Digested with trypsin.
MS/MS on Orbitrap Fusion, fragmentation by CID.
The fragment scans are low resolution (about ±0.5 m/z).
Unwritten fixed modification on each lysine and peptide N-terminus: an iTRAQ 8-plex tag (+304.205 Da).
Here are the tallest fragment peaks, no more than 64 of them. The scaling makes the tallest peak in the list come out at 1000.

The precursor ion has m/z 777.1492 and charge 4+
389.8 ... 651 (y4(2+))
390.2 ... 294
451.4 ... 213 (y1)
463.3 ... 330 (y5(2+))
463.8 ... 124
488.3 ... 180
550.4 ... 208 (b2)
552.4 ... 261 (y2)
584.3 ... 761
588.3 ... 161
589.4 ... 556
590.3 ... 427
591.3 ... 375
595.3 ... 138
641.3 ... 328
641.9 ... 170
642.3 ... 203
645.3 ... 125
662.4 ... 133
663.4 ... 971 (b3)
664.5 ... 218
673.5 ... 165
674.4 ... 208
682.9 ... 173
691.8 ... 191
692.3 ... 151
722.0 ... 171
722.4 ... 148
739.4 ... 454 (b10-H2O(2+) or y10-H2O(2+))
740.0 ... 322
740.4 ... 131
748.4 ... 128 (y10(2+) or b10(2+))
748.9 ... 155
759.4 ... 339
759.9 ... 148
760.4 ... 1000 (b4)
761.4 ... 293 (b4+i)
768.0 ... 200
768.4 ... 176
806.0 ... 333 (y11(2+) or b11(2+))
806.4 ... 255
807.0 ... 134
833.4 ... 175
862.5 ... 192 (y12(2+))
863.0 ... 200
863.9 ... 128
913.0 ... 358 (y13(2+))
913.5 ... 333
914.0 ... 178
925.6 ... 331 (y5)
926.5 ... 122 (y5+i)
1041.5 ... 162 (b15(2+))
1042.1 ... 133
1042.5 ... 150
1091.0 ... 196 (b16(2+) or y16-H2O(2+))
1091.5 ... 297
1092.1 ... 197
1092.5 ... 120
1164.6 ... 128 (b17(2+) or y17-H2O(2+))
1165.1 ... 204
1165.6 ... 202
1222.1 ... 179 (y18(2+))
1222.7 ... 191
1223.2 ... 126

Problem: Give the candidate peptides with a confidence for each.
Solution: NMIPFDQMTIDDLNEVFPETK
Estimated probability: 0.99

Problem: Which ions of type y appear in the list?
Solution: y1, y2, y4, y5, y12, y13 and y18.

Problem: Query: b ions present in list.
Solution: b2, b3, b4 and b15.

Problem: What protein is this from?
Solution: ATP synthase peripheral stalk subunit d, mitochondrial (Atp5pd, P31399), residues 124 to 144.